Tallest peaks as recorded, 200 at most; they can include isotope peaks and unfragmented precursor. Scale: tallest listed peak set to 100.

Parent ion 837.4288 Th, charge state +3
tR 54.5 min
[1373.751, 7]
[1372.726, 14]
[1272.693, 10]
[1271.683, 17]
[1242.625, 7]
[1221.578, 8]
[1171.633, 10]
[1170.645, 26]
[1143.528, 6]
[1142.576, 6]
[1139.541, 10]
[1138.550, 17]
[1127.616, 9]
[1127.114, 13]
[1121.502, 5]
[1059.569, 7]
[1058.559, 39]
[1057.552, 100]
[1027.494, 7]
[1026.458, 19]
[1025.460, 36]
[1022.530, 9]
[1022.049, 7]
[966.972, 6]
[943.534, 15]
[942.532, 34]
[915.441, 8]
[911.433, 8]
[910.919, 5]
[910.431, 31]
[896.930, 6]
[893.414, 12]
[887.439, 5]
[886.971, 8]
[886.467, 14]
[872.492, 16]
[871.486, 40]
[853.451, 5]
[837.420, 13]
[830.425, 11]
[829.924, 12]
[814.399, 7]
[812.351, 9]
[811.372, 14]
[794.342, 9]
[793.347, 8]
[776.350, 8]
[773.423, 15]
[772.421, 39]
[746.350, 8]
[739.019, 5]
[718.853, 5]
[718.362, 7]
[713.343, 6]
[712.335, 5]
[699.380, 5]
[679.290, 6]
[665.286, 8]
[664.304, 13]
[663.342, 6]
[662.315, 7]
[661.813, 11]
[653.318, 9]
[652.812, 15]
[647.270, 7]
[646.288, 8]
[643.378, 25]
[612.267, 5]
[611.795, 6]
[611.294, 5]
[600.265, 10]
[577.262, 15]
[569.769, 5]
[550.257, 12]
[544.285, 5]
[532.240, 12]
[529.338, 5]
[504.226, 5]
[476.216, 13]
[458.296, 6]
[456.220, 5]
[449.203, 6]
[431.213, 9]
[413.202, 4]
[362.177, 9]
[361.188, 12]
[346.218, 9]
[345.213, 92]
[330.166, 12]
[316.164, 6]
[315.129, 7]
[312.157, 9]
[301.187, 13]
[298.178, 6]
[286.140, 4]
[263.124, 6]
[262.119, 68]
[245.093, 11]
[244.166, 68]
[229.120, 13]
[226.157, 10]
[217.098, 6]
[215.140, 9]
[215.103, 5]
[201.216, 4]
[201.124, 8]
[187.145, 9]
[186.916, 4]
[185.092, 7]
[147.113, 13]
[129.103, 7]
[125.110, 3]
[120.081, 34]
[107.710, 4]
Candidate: FNVDTSFVDITTIDAVENAITPK [99%]
Elemental formula: C112H176N26O39
Theoretical neutral mass: 2509.2588 Da
Error: +2.3 ppm
Cleavages seen: 20 of 22
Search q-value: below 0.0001
Protein: Cystathionine gamma-lyase (Celly_3025, F0RCW0)
Observed mass: 2509.265 Da
Identified fragments: 120.08 Imm-F | 129.10 y(1)-H2O | 147.11 y(1) | 187.15 IT-CO internal | 201.12 DI-CO internal | 215.10 VD internal | 215.14 IT internal | 226.16 y(2)-H2O | 229.12 DI internal | 244.17 y(2) | 245.09 b(2)-NH3 | 262.12 b(2) | 263.12 b(2) isotope | 286.14 DAV internal | 312.16 DIT-H2O internal | 315.13 ENA internal | 330.17 DIT internal | 345.21 y(3) | 346.22 y(3) isotope | 361.19 b(3) | 431.21 DITT internal | 449.20 SFVD internal | 458.30 y(4) | 476.22 b(4) | 529.34 y(5) | 577.26 b(5) | 643.38 y(6) | 646.29 b(6)-H2O | 647.27 b(6)-NH3 | 772.42 y(7) | 773.42 y(7) isotope | 793.35 b(7)-H2O | 794.34 b(7)-NH3 | 811.37 b(7) | 871.49 y(8) | 872.49 y(8) isotope | 893.41 b(8)-NH3 | 910.43 b(8) | 911.43 b(8) isotope | 942.53 y(9) | 943.53 y(9) isotope | 1025.46 b(9) | 1026.46 b(9) isotope | 1057.55 y(10) | 1058.56 y(10) isotope | 1059.57 y(10) 2nd isotope | 1138.55 b(10) | 1170.65 y(11) | 1221.58 b(11)-H2O | 1271.68 y(12) | 1272.69 y(12) isotope | 1372.73 y(13)

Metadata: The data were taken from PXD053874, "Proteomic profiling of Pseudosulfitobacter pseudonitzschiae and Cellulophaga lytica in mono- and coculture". The study's record names Cellulophaga lytica and Pseudosulfitobacter pseudonitzschiae. Experimental condition: material: cells from agar colonies; medium: RMAR agar (1.2% agar). The digestion used trypsin. Note that the data were acquired on Orbitrap Exploris 480 with HCD fragmentation.